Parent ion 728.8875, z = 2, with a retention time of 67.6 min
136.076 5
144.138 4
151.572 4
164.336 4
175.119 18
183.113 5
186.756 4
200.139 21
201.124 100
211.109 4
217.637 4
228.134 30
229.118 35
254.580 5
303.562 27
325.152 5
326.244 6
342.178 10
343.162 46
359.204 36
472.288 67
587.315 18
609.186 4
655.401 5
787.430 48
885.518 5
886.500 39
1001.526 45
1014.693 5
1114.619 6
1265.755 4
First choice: DLNLDVSIN(+0.98)LPSR (confidence 0.99)
Modified residues: deamidation on N9 | Chemical formula: C62H105N17O23 | Error: +2.4 ppm | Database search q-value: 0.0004 | Protein: Complement C3 (C3, A0A9L0RG95) | Residues: 1364-1376 | Measured neutral mass: 1455.760 Da
Ions assigned: 175.119 (y1), 359.204 (y3), 472.288 (y4), 587.315 (y5), 787.430 (y7), 886.500 (y8), 1001.526 (y9), 1114.619 (y10), 229.118 (b2), 343.162 (b3), 342.178 (y3-NH3), 211.109 (b2-H2O), 325.152 (b3-H2O), 201.124 (a2), 200.139 (LN-CO internal), 228.134 (LN internal)

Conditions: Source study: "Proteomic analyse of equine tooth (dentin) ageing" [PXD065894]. In terms of species, the sample is from Equus caballus. Experimental condition: material: dentin. Proteins were digested with trypsin. The measurements were made on Q Exactive HF.